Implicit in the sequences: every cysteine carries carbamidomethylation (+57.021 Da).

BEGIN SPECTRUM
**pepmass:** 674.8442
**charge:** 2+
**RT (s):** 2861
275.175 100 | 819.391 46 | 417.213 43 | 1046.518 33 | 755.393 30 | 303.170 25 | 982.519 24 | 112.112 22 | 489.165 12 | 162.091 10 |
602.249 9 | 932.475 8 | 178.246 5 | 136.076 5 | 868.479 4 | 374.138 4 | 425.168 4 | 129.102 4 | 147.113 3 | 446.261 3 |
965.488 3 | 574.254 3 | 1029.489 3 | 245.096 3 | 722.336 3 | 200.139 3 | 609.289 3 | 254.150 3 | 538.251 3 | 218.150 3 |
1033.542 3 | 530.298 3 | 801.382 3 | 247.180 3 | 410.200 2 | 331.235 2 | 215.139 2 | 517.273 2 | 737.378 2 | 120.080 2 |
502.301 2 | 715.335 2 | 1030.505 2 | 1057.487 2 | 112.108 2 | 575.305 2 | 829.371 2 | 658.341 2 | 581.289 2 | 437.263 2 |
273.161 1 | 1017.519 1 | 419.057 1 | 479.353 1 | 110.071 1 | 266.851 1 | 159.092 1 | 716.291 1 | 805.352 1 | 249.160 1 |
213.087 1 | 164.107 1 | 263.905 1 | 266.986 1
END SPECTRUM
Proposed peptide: [Delta:H(2)C(2)]-YINLPM[Oxidation]EDIAK
How sure: fairly high
Mods: an acetaldehyde adduct on the N-terminus and oxidation on M6
Calculated monoisotopic mass: 1347.6744 Da
Cleavages seen: 9 of 10
Observed mass: 1347.674 Da
Stretches of unproven order: Y1-I2
Marked peaks:
275.175,a2+
819.391,y7+
417.213,b3+
1046.518,y9+
755.393,y7-CH4SO+
303.170,b2+
982.519,y9-CH4SO+
489.165,internal-PM[Oxidation]ED
162.091,a1+
602.249,internal-PM[Oxidation]EDI
932.475,y8+
136.076,imm. Y
868.479,y8-CH4SO+
374.138,internal-PM[Oxidation]E
129.102,y1-H2O+
147.113,y1+
446.261,y4+
1029.489,y9-NH3+
245.096,internal-PM[Oxidation]
722.336,y6+
200.139,y2-H2O+
218.150,y2+
530.298,b4+
801.382,y7-H2O+
410.200,y7++
331.235,y3+
502.301,a4+
575.305,y5+
658.341,y6-CH4SO+

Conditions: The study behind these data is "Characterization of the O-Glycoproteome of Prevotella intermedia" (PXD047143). Material from Prevotella intermedia ATCC 25611 = DSM 20706 was analysed. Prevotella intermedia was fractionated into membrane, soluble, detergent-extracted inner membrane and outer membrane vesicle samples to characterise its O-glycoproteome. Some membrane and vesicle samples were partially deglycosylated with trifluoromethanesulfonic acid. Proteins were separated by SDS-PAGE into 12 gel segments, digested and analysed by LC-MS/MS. Protease for the digest: trypsin. The measurements were made on Orbitrap Fusion Lumos.